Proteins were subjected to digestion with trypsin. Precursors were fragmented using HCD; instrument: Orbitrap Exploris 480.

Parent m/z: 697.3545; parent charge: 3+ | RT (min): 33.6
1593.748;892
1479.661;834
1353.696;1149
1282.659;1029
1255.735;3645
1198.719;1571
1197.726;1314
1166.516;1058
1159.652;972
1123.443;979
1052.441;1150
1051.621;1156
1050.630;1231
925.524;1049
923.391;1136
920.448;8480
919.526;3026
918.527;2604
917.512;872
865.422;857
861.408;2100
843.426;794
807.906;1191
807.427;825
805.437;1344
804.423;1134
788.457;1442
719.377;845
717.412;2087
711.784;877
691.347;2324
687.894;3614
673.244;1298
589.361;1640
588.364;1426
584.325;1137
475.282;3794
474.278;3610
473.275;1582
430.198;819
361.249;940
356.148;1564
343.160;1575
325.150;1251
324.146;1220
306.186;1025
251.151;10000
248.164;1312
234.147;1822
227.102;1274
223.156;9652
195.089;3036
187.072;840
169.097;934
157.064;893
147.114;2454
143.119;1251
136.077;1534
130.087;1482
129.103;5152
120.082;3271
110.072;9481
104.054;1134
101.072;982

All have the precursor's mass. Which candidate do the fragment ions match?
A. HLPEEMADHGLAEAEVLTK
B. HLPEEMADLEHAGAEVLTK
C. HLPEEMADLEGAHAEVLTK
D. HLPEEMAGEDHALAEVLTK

Candidate B, HLPEEMADLEHAGAEVLTK. Matching b and y ions: 10 for A, 13 for B, 11 for C and 8 for D.

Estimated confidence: fairly confident
Peak assignments: 104.054 is M immonium | 110.072 is H immonium | 129.103 is y1-H2O | 130.087 is y1-NH3 | 147.114 is y1 | 187.072 is int. AD | 223.156 is a2 | 227.102 is int. PE | 248.164 is y2 | 251.151 is b2 | 356.148 is int. PEE | 361.249 is y3 | 584.325 is y11²⁺ | 589.361 is y5 | 691.347 is precursor-H2O³⁺ | 717.412 is y7 | 788.457 is y8 | 920.448 is y17²⁺ | 923.391 is b8 | 925.524 is y9 | 1282.659 is y12 | 1353.696 is y13